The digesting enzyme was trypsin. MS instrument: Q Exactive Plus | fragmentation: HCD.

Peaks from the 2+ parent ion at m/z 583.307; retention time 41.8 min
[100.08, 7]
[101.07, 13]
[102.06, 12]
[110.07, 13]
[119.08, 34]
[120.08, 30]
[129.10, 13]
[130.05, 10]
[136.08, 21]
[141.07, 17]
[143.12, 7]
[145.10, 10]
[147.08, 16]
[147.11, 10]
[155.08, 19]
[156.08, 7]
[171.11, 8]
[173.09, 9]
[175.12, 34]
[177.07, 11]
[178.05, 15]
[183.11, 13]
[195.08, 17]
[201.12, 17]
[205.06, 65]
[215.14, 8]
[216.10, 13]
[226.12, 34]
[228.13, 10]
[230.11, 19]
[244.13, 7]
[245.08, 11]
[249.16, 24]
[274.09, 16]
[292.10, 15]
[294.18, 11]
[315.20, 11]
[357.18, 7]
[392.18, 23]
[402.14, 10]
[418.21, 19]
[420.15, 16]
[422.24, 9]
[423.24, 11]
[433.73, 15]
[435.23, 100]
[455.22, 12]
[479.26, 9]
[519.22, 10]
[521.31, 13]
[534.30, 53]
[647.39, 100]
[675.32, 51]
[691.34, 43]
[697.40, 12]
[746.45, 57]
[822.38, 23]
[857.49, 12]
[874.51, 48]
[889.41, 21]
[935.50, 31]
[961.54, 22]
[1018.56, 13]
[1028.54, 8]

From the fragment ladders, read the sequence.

Given a precursor m/z of 583.307 and a charge of 2+, the neutral mass equals 1164.599 Da.

y ladder from the C-terminus, baseline water + proton = 19.018:
y1 175.12: +156.10 = R
y3 435.23: +260.11 = a gap (could be L/I + M(+15.99), or P + Y, in either order)
y4 534.30: +99.07 = V
y5 647.39: +113.09 = L/I
y6 746.45: +99.06 = V
y7 874.51: +128.06 = Q
y8 961.54: +87.03 = S
y9 1018.56: +57.02 = G
Remaining mass between the last y ion and MH+: 147.05 = M(+15.99)

b series, read from the N-terminus, starting from a proton (1.007):
b2 205.06: +204.05 = a gap (could be G + M(+15.99), in either order)
b3 292.10: +87.04 = S
b4 420.15: +128.05 = Q
b5 519.22: +99.07 = V

Sequence with mass gaps: M(ox)GSQVLV<260.11>R. Any L could be I.

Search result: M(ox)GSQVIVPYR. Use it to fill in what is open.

- PY: calculated 260.116, observed 260.11
Calculated mass 1164.596 Da; observed 1164.599 Da.

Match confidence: 99%
Fragment assignments:
- y1, 175.12
- y3, 435.23
- y4, 534.30
- y5, 647.39
- y6, 746.45
- y7, 874.51
- y8, 961.54
- y9, 1018.56
- b2, 205.06
- b3, 292.10
- b4, 420.15
- b5, 519.22
- y3-NH3, 418.21
- y7-NH3, 857.49
- b2-CH4SO, 141.07
- b3-H2O, 274.09
- b4-H2O, 402.14
- b5-CH4SO, 455.22
- a2, 177.07
- int SQ, 216.10
- int QV, 228.13
- immonium Q, 101.07
- immonium Y, 136.08
Apparently also in the isolation window: ATAVMPDGQFK, 2+, precursor 582.79. Ions: y1 147.11, b2 173.09, b3 244.13, y2 294.18, y3 422.24, y4 479.26, y6 691.34, y7 822.38